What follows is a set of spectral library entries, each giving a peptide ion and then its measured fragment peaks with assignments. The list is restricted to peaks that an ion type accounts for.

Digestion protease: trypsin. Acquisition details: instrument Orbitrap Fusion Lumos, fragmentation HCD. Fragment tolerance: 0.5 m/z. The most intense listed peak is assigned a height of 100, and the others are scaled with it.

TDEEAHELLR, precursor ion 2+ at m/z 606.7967
(346.48 9) "b3",
(499.06 27) "y8++",
(530.68 56) "y4",
(531.72 15) "y4 M+1",
(546.47 5) "b5",
(556.52 33) "y9++",
(598.01 19) "p-H2O++",
(650.61 4) "y5-NH3",
(667.62 100) "y5",
(668.56 33) "y5 M+1",
(683.45 11) "b6",
(738.60 94) "y6",
(739.54 38) "y6 M+1",
(812.45 14) "b7",
(813.42 5) "b7 M+1",
(849.58 7) "y7-H2O",
(867.60 60) "y7",
(868.56 27) "y7 M+1",
(925.51 10) "b8",
(978.61 9) "y8-H2O",
(996.59 52) "y8",
(997.51 27) "y8 M+1",
(1038.53 5) "b9",
(1111.60 16) "y9",
(1112.66 9) "y9 M+1"
Confidence in the match: almost certain, 99%